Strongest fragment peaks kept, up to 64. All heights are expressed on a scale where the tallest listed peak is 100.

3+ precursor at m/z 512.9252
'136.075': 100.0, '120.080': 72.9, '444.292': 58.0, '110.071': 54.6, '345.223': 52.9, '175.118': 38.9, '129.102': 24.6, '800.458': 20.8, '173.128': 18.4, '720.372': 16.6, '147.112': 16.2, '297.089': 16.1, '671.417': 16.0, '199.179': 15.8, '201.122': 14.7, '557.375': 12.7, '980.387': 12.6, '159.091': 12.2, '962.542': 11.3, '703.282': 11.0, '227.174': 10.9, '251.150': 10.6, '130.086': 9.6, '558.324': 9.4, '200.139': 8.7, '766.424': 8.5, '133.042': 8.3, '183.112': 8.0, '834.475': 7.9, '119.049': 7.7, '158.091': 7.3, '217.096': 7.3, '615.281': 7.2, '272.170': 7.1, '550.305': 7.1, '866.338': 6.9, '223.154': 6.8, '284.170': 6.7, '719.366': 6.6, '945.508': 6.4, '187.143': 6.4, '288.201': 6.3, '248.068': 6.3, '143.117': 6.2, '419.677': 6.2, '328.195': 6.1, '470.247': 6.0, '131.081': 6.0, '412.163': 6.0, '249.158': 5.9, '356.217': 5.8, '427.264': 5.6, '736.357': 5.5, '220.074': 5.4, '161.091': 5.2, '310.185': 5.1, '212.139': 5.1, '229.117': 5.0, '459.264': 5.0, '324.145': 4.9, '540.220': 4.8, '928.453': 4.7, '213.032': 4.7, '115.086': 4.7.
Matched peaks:
  110.071 imm. H
  133.042 imm. C(cam)
  136.075 imm. Y
  158.091 y1-NH3
  175.118 y1
  223.154 internal LH-CO
  251.150 internal LH
  288.201 y2
  328.195 y3-NH3
  345.223 y3
  427.264 y4-NH3
  444.292 y4
  540.220 internal C(cam)LHQ(deam)
  557.375 y5
  671.417 y6
  703.282 b5
  834.475 y7
  866.338 b6
  980.387 b7
Assignment: YC(cam)LHQ(deam)YNIVGLR
ID confidence: long shot, 35%
Not ruled out: anything else - likely, 65%
Measured neutral mass: 1535.754 Da

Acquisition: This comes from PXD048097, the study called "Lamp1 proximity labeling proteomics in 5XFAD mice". The sample material stems from Mus musculus. Recorded for this sample: treatment: proximity labeling with Lamp1 bait. Enzymatic digestion was performed using trypsin. Which instrument and fragmentation? Q Exactive and HCD.